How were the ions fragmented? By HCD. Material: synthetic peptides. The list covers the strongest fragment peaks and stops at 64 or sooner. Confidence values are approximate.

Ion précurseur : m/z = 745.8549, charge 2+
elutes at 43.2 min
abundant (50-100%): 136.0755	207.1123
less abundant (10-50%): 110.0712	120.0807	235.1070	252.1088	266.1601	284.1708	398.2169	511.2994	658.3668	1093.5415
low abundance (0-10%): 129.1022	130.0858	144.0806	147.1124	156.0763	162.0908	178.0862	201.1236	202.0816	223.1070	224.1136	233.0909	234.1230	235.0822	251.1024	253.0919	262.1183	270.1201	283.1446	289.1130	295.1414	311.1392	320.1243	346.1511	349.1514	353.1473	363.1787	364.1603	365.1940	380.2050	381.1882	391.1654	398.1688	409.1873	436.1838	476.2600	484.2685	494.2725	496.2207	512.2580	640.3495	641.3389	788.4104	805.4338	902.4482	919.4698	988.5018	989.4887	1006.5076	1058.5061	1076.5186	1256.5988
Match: SFYSSNFFLNHK
Match confidence: confident
Modifications: none
Molecular formula: C71H95N17O19
Precursor error: -2.5 ppm
Intensity explained: 91%
Precursor neutral mass: 1489.695 Da
Residues whose order the peaks leave open: S1-F2
What each peak is: y1 = 147.1124; y2 = 284.1708; y3 = 398.2169; y4 = 511.2994; y5 = 658.3668; y6 = 805.4338; y7 = 919.4698; y8 = 1006.5076; y9 = 1093.5415; y10 = 1256.5988; b2 = 235.1070; b3 = 398.1688; y1-18 = 129.1022; y1-17 = 130.0858; y2-18 = 266.1601; y3-18 = 380.2050; y3-17 = 381.1882; y4-17 = 494.2725; y5-17 = 641.3389; y6-17 = 788.4104; y7-17 = 902.4482; y8-18 = 988.5018; y8-17 = 989.4887; y9-17 = 1076.5186; a2 = 207.1123; int(SN) = 202.0816; int(YS-28) = 223.1070; int(NH-28) = 224.1136; int(YS-18) = 233.0909; int(NF-28) = 234.1230; int(YS) = 251.1024; int(NH) = 252.1088; int(NF) = 262.1183; int(FY-28) = 283.1446; int(SSN) = 289.1130; int(FF) = 295.1414; int(FY) = 311.1392; int(SNF) = 349.1514; int(LNH) = 365.1940; int(NFF) = 409.1873; int(SSNF) = 436.1838; int(SNFF) = 496.2207; int(FLNH) = 512.2580; immonium H = 110.0712; immonium F = 120.0807; immonium Y = 136.0755